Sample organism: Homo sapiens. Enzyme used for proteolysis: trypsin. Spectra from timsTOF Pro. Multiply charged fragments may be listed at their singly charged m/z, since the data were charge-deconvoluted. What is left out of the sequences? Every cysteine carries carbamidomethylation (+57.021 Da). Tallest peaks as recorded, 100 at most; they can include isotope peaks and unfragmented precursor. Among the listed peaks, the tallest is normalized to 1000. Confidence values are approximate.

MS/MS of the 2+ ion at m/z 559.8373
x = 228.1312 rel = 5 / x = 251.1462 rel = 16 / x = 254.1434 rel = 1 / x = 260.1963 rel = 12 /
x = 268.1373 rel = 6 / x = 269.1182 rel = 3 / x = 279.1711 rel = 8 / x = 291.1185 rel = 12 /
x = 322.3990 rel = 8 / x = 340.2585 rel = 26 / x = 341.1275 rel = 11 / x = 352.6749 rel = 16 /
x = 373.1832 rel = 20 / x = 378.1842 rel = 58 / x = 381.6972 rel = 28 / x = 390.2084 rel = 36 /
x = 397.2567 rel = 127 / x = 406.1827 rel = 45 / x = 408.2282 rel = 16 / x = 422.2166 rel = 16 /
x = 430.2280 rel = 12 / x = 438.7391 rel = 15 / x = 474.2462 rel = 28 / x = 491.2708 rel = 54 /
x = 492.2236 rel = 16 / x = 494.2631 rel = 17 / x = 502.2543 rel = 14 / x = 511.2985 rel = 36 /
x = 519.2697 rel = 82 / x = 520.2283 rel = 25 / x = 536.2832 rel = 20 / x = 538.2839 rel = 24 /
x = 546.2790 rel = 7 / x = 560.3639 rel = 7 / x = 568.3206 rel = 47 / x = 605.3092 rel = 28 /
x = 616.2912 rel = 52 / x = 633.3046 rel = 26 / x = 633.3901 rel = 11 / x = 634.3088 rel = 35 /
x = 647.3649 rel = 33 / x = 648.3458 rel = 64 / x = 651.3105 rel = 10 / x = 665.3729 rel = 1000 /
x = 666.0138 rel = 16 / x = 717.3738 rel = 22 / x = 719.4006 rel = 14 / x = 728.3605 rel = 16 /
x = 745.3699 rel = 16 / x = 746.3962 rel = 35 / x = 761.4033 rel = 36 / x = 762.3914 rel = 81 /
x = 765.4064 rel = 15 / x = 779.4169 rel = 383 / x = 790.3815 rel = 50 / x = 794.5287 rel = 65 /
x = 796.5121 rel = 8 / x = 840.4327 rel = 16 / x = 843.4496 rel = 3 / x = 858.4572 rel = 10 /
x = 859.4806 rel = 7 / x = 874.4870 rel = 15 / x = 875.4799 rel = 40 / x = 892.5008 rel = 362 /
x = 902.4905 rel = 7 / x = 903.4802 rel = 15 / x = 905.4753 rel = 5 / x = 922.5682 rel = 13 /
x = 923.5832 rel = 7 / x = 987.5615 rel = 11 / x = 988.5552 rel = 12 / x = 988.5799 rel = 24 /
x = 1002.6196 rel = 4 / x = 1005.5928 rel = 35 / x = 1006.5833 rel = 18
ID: ILINPGNHLK (confidence 0.99)
PTMs: none
Error: -0.7 ppm
Backbone bonds with an ion: 8 of 9
From protein: Calcium-activated potassium channel subunit alpha-1 (KCNMA1, Q12791)
Organism: Homo sapiens
Ions assigned:
260.1963 y2
340.2585 b3
381.6972 y7-NH3 2+
390.2084 y7 2+
397.2567 y3
406.1827 int PGNH
422.2166 int GNHL
511.2985 y4
519.2697 int PGNHL
568.3206 y5
648.3458 y6-NH3
665.3729 y6
762.3914 y7-NH3
779.4169 y7
859.4806 b8
875.4799 y8-NH3
892.5008 y8
988.5552 y9-NH3
1005.5928 y9